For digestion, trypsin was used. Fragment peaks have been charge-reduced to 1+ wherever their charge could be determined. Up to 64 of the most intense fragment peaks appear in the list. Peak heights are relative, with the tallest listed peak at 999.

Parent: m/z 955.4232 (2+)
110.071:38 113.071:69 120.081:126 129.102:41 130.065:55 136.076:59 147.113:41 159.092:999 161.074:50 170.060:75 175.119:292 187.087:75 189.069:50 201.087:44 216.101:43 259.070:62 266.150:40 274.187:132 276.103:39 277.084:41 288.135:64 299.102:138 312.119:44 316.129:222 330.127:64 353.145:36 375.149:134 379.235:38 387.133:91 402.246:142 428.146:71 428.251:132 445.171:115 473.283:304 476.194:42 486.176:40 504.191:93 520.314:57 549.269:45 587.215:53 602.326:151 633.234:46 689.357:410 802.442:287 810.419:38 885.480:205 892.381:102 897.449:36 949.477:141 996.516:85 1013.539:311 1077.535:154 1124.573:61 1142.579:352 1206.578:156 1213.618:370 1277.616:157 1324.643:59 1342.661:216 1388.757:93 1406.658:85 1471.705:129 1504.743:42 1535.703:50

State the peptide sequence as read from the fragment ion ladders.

A precursor at m/z 955.4232 with charge 2+ means a neutral mass of 1908.832 Da.

y series, reading in from the C-terminus, initial value water plus a proton (19.018):
y1 175.119: +156.101 = R
y2 274.187: +99.068 = V
y3 402.246: +128.059 = Q
y4 473.283: +71.037 = A
y5 602.326: +129.043 = E
y6 689.357: +87.031 = S
y7 802.442: +113.085 = L/I
y8 949.477: +147.035 = M(+15.99)
y9 1077.535: +128.058 = Q
y10 1206.578: +129.043 = E
y11 1277.616: +71.038 = A
y12 1406.658: +129.042 = E
y13 1535.703: +129.045 = E
The gap from the last y ion to the whole peptide (MH+) is 374.14, which corresponds to an unread stretch

The b ions, taken from the N-terminus, build up from a proton (1.007):
b2 189.069: +188.062 = perhaps G + M, or S + T (order unknown)
b3 375.149: +186.080 = W
b4 504.191: +129.042 = E
b5 633.234: +129.043 = E

Together the steps give <gap 188.062>WEEAEQM(ox)LSEAQVR, with each open stretch written as its mass. Each L may be isoleucine.

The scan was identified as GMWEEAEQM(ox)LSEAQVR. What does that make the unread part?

The gap of 188.062 is GM, calculated 188.062.
Its calculated mass is 1908.835 Da, and the precursor gives 1908.832.

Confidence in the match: very high, 99%
Matched peaks: 175.119 = y1 | 274.187 = y2 | 402.246 = y3 | 473.283 = y4 | 602.326 = y5 | 689.357 = y6 | 802.442 = y7 | 949.477 = y8 | 1077.535 = y9 | 1206.578 = y10 | 1277.616 = y11 | 1406.658 = y12 | 1535.703 = y13 | 189.069 = b2 | 375.149 = b3 | 504.191 = b4 | 633.234 = b5 | 885.480 = y8-CH4SO | 1013.539 = y9-CH4SO | 1142.579 = y10-CH4SO | 1213.618 = y11-CH4SO | 1342.661 = y12-CH4SO | 1471.705 = y13-CH4SO | 486.176 = b4-H2O | 161.074 = a2 | 476.194 = a4 | 201.087 = internal-EA | 276.103 = internal-QM(ox) | 288.135 = internal-WE-CO | 312.119 = internal-EEA-H2O | 316.129 = internal-WE | 330.127 = internal-EEA | 445.171 = internal-WEE | 159.092 = immonium W